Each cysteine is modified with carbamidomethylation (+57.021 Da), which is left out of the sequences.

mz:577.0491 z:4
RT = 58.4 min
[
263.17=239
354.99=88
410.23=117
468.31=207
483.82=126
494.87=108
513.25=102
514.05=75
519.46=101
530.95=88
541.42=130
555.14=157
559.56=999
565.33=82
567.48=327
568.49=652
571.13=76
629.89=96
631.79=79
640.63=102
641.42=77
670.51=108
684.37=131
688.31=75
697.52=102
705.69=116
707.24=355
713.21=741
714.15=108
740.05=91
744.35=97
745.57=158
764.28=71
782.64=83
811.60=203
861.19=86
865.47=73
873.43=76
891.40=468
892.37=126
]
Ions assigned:
468.31 → y4
567.48 → y5 +V
483.82 → y10++
519.46 → y11++ +A
629.89 → y18+++
713.21 → y20+++ +SY
513.25 → b9++
670.51 → b12++ +ENA
705.69 → b13++ +A
631.79 → y13-H2O++
811.60 → b16-H2O++
684.37 → y19+++ or b20+++
745.57 → y21+++ or y15-H2O++
Candidates, best first:
#1 APSYIHEVQENAAAGTVVGRVH, very likely, 90%
Elemental formula: C100H157N31O32
Explained intensity: 34%
Backbone bonds with an ion: 8 of 21
Protein match: Cadherin-11 (CDH11, P55287)
Position in protein: 385-406
Protein's organism: Homo sapiens
Peptide ends: one end was not made by the enzyme

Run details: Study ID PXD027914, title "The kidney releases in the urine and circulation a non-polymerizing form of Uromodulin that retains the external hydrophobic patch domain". Organism: Homo sapiens. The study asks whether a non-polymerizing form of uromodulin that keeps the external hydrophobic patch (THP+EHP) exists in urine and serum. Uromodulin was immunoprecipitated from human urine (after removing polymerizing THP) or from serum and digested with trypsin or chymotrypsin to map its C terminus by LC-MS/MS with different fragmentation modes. The sample was digested using chymotrypsin. The peptide ions were fragmented by CID. The fragment scans are low resolution (about ±0.5 m/z).